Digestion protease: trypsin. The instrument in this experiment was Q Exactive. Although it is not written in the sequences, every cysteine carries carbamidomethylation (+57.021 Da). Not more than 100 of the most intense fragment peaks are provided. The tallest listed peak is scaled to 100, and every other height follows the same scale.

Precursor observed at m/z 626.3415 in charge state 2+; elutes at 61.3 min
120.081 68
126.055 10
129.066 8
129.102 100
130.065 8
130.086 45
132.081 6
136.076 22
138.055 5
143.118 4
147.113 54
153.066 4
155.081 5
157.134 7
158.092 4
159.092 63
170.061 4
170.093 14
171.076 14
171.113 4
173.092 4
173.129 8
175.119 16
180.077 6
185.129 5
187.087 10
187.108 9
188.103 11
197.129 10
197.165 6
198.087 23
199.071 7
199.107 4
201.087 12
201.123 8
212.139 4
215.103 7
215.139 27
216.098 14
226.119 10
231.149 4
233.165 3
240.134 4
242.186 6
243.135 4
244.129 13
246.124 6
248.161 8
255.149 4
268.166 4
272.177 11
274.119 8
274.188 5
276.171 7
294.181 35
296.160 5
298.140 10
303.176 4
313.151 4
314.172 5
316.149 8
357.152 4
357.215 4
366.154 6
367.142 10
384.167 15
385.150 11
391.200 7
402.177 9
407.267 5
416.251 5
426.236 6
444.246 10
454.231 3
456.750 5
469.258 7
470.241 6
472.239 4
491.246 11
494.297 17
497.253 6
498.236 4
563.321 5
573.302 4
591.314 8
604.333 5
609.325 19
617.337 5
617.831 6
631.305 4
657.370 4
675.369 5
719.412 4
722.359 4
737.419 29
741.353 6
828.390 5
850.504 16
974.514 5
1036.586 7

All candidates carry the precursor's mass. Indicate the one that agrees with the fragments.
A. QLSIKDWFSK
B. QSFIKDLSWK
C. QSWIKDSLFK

C
Matches (b and y ions) = 1 for A, 4 for B and 10 for C.

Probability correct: 99%
Ions assigned: 120.081 F immonium | 129.102 y1-18 | 130.086 y1-17 | 147.113 y1 | 159.092 W immonium | 173.129 int SL-28 | 188.103 a2 | 198.087 b2-18 | 199.071 b2-17 | 201.123 int SL | 216.098 b2 | 242.186 int IK | 244.129 int KD | 246.124 int SW-28 | 274.119 int SW | 276.171 y2-18 | 294.181 y2 | 296.160 y5-18^2 | 298.140 int DSL-18 | 316.149 int DSL | 357.215 int IKD | 384.167 b3-18 | 385.150 b3-17 | 402.177 b3 | 407.267 y3 | 444.246 int IKDS | 494.297 y4 | 497.253 b4-18 | 498.236 b4-17 | 591.314 y5-18 | 609.325 y5 | 617.337 prec-18^2 | 617.831 prec-17^2 | 719.412 y6-18 | 737.419 y6 | 741.353 b6-17 | 828.390 b7-17 | 850.504 y7 | 1036.586 y8